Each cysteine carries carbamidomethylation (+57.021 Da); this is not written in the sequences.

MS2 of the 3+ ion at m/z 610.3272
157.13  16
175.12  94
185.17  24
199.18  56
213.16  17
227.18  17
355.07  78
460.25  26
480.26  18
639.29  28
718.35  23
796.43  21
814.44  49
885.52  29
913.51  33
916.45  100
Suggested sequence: VSLRADATVPTTHGTFR
ID confidence: good
Not ruled out: none close
Mods: none; Chemical formula: C79H129N25O25; Calculated monoisotopic mass: 1827.9591 Da; Precursor mass error: +0.3 ppm; Bonds covered: 5 of 16; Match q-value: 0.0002; Order not fixed by the main ion series: V1-T8, P10-T11, T12-H13, G14-F16
Ions assigned:
157.13  16 ?
175.12  94 y1
185.17  24 ?
199.18  56 ?
213.16  17 ?
227.18  17 ?
355.07  78 ?
460.25  26 ?
480.26  18 y4
639.29  28 ?
718.35  23 y6
796.43  21 b8-H2O
814.44  49 b8
885.52  29 a9
913.51  33 b9
916.45  100 y8

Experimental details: The biological source of the sample is Microbacterium sp. The sample: strain: HG3. The proteins were cleaved with trypsin. The data come from Q Exactive HF.